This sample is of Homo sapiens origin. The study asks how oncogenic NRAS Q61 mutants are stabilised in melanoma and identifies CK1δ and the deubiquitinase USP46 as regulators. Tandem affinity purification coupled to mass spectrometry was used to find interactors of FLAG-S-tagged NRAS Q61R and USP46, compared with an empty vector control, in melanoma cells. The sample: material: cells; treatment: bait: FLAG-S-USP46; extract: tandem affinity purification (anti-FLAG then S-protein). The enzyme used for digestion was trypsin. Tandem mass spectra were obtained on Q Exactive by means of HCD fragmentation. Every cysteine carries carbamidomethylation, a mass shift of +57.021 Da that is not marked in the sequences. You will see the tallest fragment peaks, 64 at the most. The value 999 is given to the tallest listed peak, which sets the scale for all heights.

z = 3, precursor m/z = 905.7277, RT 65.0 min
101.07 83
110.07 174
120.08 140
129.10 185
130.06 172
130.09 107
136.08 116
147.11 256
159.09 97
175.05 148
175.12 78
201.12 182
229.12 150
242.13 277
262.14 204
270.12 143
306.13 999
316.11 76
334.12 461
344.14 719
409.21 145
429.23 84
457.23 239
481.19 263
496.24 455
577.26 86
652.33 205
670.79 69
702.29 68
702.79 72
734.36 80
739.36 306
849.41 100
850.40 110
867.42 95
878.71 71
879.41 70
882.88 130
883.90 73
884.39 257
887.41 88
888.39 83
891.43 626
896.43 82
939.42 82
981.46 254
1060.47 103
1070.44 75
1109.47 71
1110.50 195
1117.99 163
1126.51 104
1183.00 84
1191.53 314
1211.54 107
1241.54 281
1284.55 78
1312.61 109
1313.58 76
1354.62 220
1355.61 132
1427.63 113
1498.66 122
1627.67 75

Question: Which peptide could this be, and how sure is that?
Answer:
  M[+15.9949]WFDNQIHEADTTENQSGVSFDK (prob. 0.99)

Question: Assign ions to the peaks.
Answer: 306.13 -> a2 | 334.12 -> b2 | 496.24 -> y4 | 1191.53 -> y21(2+) | 739.36 -> y7 | 481.19 -> b3 | 884.39 -> parent-CH4SO(3+) | 147.11 -> y1 | 981.46 -> y9 | 652.33 -> y6 | 262.14 -> y2 | 1110.50 -> y10 | 129.10 -> y1-H2O | 110.07 -> imm(H) | 1117.99 -> y20(2+) | 409.21 -> y3 | 270.12 -> b2-CH4SO | 120.08 -> imm(F) | 882.88 -> y16(2+) | 1498.66 -> y14 | 1427.63 -> y13 | 1211.54 -> y11 | 130.09 -> y1-NH3 | 1060.47 -> y19(2+) | 849.41 -> y8-H2O | 159.09 -> imm(W) | 867.42 -> y8 | 1183.00 -> y21-NH3(2+) | 101.07 -> imm(Q) | 939.42 -> y17(2+) | 1284.55 -> y22(2+) | 316.11 -> b2-H2O | 1070.44 -> b8-H2O | 702.79 -> b11(2+) M+1 | 1109.47 -> y20-NH3(2+) | 702.29 -> b11(2+)

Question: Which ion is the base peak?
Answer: At m/z 306.13: a2, corresponding to the first 2 residues (MW), charge 1+, minus CO.